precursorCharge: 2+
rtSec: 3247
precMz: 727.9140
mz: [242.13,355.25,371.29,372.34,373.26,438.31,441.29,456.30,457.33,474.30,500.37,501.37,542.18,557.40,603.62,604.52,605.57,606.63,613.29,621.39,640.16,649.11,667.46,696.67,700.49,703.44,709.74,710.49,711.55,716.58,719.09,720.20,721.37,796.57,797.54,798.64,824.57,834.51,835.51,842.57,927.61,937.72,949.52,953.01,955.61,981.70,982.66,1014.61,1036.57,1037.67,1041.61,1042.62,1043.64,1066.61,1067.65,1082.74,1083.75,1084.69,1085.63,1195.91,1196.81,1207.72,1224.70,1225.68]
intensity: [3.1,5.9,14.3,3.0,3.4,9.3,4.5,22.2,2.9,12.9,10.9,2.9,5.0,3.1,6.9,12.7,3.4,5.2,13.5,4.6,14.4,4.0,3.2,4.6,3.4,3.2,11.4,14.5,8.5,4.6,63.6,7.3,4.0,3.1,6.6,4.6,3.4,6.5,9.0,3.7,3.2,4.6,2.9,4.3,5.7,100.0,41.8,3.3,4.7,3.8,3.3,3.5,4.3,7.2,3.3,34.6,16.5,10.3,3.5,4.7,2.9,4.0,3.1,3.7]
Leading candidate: TGTITPSAILEPVR - very high
Modifications: none | Chemical formula: C64H111N17O21 | Monoisotopic mass: 1453.8140 Da | Precursor mass error: -0.4 ppm | Share of listed intensity explained: 67% | Protein: DNA ligase (ligA, Q180F3) | Taxon: Clostridioides difficile | Observed mass: 1453.813 Da
Peak identities: 371.29 y3, 500.37 y4, 613.29 y5, 797.54 y7, 981.70 y9, 1082.74 y10, 373.26 b4, 474.30 b5, 842.57 b9, 955.61 b10, 1084.69 b11, 640.16 y12-H2O++, 242.13 b3-H2O, 355.25 b4-H2O, 456.30 b5-H2O, 824.57 b9-H2O, 1066.61 b11-H2O, 927.61 a10, 719.09 parent-H2O++, 372.34 y3 13C, 501.37 y4 13C, 982.66 y9 13C, 1067.65 b11-H2O 13C, 1083.75 y10 13C, 1085.63 b11 13C

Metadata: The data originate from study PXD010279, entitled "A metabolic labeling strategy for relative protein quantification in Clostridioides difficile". The analysed material came from Clostridioides difficile 630. Digestion: trypsin. Instrument used: LTQ Orbitrap Velos. Fragmentation used: CID. Fragment tolerance: 0.5 m/z.